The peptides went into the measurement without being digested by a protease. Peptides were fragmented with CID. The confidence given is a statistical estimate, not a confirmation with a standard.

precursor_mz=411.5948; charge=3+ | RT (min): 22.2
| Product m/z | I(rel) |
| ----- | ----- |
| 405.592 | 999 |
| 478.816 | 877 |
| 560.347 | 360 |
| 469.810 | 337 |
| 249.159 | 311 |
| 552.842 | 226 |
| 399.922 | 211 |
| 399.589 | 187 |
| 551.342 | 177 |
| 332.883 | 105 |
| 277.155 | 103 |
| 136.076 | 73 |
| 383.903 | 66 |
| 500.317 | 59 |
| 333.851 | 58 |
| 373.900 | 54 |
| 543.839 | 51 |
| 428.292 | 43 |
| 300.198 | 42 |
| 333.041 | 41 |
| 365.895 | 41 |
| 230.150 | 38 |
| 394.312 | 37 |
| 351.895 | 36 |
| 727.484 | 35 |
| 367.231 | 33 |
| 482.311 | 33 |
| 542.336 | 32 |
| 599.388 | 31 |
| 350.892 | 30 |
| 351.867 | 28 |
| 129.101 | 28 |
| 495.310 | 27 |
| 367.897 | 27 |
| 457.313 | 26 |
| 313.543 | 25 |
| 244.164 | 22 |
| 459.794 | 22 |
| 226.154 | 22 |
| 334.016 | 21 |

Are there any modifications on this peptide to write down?
Negative.

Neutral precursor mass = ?
The expression (m/z − 1.00728) × 3 evaluates to 1231.763 Da.

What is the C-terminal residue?
It is lysine (K).

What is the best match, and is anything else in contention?
LYTKKVGKAPK [very strong, 99%]

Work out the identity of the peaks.
prec-H2O³⁺ at 405.592, y9²⁺ at 478.816, y10²⁺ at 560.347, y9-H2O²⁺ at 469.810, a2 at 249.159, y10-H2O²⁺ at 551.342, b2 at 277.155, imm Y at 136.076, y5 at 500.317, y10³⁺ at 373.900, b10²⁺ at 543.839, y8²⁺ at 428.292, y6²⁺ at 300.198, internal TK at 230.150, y7 at 727.484, b6²⁺ at 367.231, y6 at 599.388, y1-H2O at 129.101, b9²⁺ at 495.310, internal TKKV at 457.313, y2 at 244.164, b8²⁺ at 459.794, y2-H2O at 226.154